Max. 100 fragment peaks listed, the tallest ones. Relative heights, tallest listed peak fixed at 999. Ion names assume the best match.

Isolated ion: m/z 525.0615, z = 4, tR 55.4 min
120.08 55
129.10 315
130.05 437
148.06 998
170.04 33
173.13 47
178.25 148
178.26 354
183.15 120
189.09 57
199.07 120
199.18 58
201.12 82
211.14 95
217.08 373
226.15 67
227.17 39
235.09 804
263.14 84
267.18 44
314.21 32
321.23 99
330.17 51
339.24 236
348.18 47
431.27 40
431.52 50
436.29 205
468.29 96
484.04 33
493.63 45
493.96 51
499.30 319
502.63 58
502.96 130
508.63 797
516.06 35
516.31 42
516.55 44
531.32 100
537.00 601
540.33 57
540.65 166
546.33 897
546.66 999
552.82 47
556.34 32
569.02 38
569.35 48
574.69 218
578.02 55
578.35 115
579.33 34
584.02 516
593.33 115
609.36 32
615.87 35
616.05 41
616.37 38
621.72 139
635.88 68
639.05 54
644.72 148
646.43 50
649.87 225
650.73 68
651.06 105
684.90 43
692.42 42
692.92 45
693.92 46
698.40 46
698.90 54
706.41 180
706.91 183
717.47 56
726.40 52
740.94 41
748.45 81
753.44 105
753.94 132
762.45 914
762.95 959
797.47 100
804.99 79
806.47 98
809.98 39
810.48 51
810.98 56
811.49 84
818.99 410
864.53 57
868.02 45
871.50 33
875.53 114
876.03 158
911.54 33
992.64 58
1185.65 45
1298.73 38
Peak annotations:
120.08	imm F
130.05	y1-H2O
148.06	y1
173.13	int TV-CO
183.15	int PL-CO
199.18	int II-CO
201.12	int TV
211.14	int PL
217.08	y2-H2O
226.15	b2
227.17	int II
235.09	y2
267.18	b5^2
314.21	int ILS
321.23	b3-H2O
330.17	y3-H2O
339.24	b3
348.18	y3
436.29	b4
508.63	b14^3
546.33	b15^3
546.66	b15^3 13C
584.02	b16^3
615.87	b11^2
616.37	b11^2 13C
621.72	b17^3
646.43	b6
650.73	b18^3
651.06	b18^3 13C
693.92	b13^2
717.47	b7
726.40	y13^2
753.44	b14-H2O^2
753.94	b14-NH3^2
762.45	b14^2
762.95	b14^2 13C
809.98	b15-H2O^2
810.48	b15-NH3^2
810.98	b15-NH3^2 13C
811.49	b15-NH3^2 13C2
818.99	b15^2
864.53	b8
875.53	b16^2
876.03	b16^2 13C
992.64	b9
Peptide candidates: {"KPLPPLAFKHTVGHIILSE": "high"}
Error: +1.1 ppm
Explained intensity: 67%
Source protein: Tyrosine-protein kinase Mer (MERTK, Q12866)
Location: 89-107
Measured neutral mass: 2096.217 Da

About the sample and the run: Species: Homo sapiens. Sample conditions: material: brain tumor tissue; clinical group: medulloblastoma; extract: HLA class II immunoprecipitation (Tü39 and L243). A protease was not used on the sample before the peptides were measured. The instrument in this experiment was Orbitrap Fusion Lumos; ions were fragmented by HCD.